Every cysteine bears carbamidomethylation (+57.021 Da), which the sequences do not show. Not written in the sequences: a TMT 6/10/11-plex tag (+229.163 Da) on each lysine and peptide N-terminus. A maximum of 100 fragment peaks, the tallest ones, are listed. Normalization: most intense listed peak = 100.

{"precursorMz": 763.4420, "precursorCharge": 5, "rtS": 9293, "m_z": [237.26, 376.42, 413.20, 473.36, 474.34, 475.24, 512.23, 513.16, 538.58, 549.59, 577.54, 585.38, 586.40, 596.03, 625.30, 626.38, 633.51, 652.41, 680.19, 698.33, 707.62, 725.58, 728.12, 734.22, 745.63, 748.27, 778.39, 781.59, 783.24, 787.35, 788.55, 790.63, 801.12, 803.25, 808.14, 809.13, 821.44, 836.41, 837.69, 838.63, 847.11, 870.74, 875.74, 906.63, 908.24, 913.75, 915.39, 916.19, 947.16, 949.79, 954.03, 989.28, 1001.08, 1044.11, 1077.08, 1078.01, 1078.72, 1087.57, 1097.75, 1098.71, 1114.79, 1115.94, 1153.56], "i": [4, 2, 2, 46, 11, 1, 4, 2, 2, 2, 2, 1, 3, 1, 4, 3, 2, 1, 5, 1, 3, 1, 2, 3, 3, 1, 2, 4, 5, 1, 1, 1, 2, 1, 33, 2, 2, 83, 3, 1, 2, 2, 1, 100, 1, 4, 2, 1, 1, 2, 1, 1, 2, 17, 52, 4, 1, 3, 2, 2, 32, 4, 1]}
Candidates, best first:
#1 NLQLDYVDLYLIHFPVSVKPGEEVIPK, 0.99
Modifications: only the fixed ones | Elemental formula: C172[13C]12H289N36[15N]3O47 | Precursor mass error: -0.0 ppm | Explained intensity: 54% | Cleavages seen: 8 of 26 | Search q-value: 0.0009 | Measured neutral mass: 3812.174 Da
Peak identities: {"y2(2+)": 237.26, "y1": 376.42, "y2": 473.36, "y2+i": 474.34, "y8(2+)": 549.59, "y3": 586.40, "y16(3+)": 745.63, "y17(3+)": 783.24, "y18(3+)": 837.69, "b13-H2O(2+) or b19(3+)": 906.63, "y20(3+)": 913.75, "y24(3+) or b24(3+)": 1077.08, "b25(3+)": 1114.79}

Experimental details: The biological source of the sample is Homo sapiens. The peptides come from proteins digested with trypsin. These are CID spectra acquired on Orbitrap Fusion Lumos. MS2 resolution: low (0.5 m/z tolerance).